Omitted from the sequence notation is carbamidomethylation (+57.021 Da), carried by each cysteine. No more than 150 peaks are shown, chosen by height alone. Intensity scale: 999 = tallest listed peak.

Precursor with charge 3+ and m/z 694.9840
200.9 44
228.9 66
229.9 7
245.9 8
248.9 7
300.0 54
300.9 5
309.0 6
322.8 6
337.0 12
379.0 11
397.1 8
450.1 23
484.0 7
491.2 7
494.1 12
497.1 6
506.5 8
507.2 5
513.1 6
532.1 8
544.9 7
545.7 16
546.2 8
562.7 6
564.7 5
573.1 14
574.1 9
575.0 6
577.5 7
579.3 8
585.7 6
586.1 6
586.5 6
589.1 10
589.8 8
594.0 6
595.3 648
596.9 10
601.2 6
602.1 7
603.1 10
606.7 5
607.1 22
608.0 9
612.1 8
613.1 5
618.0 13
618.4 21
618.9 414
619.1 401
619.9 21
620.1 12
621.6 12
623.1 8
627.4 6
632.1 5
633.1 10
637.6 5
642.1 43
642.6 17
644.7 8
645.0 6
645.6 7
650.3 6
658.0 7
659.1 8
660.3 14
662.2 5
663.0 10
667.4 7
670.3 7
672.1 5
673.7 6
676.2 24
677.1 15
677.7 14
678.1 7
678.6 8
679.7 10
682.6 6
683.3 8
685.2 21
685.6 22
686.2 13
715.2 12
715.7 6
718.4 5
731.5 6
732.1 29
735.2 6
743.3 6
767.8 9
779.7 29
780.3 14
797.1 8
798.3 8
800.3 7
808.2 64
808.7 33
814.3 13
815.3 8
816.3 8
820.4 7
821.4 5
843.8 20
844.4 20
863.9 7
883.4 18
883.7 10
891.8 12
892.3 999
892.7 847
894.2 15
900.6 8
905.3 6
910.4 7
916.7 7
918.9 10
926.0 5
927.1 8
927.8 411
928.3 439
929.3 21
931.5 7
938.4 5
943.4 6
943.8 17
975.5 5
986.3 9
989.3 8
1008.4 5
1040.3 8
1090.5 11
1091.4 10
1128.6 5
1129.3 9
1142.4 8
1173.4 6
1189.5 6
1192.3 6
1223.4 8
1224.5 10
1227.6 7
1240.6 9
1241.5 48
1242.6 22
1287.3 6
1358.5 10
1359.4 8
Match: DIAPAGEATDESGWADVGHGK
Estimated confidence: fairly confident
Lower-ranked matches: none close
Modifications: none; Precursor mass error: +0.5 ppm; Matched intensity: 47%; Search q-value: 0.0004; Observed mass: 2081.930 Da; Residues whose order the peaks leave open: D1-I2, E7-K21
Fragment ions: 228.9 [b2]; 300.0 [b3]; 450.1 [b5-H2O]; 595.3 [y18+++ or y6-NH3]; 618.9 [y19+++]; 779.7 [y15++]; 808.7 [y16++]; 844.4 [y17++]; 892.3 [y18++]; 928.3 [y19++]

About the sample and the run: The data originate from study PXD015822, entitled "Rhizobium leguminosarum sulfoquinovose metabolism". The material is from Rhizobium cf. leguminosarum. Experimental condition: material: whole cell lysate; treatment: sulfoquinovose. The digestion used trypsin. Recorded with CID fragmentation (instrument: LTQ Orbitrap Elite). Fragment m/z values are accurate only to about 0.5.